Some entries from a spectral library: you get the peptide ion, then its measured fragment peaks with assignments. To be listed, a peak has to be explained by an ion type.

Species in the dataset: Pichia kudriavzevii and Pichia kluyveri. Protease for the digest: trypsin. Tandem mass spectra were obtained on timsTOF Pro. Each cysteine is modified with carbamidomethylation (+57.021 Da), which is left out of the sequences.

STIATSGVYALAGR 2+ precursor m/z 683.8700
284.159(23) [b3-H2O]
302.171(15) [b3]
355.198(8) [b4-H2O]
373.207(23) [b4]
416.262(12) [y4]
438.237(9) [y9-H2O(2+)]
456.246(18) [b5-H2O]
474.254(20) [b5]
487.299(21) [y5]
524.283(4) [y11-H2O(2+)]
533.292(4) [y11(2+)]
543.276(16) [b6-H2O]
561.282(7) [b6]
580.825(17) [y12-H2O(2+)]
589.834(16) [y12(2+)]
600.296(14) [b7-H2O]
618.308(6) [b7]
650.361(72) [y6]
674.864(42) [p-H2O(2+)]
689.379(3) [a8]
699.365(14) [b8-H2O]
717.374(8) [b8]
749.433(32) [y7]
806.450(81) [y8]
862.424(4) [b9-H2O]
875.466(4) [y9-H2O]
893.482(100) [y9]
933.469(3) [b10-H2O]
951.474(7) [b10]
976.523(7) [y10-H2O]
994.530(97) [y10]
1047.556(6) [y11-H2O]
1065.569(76) [y11]
1178.650(8) [y12]
How sure: 99%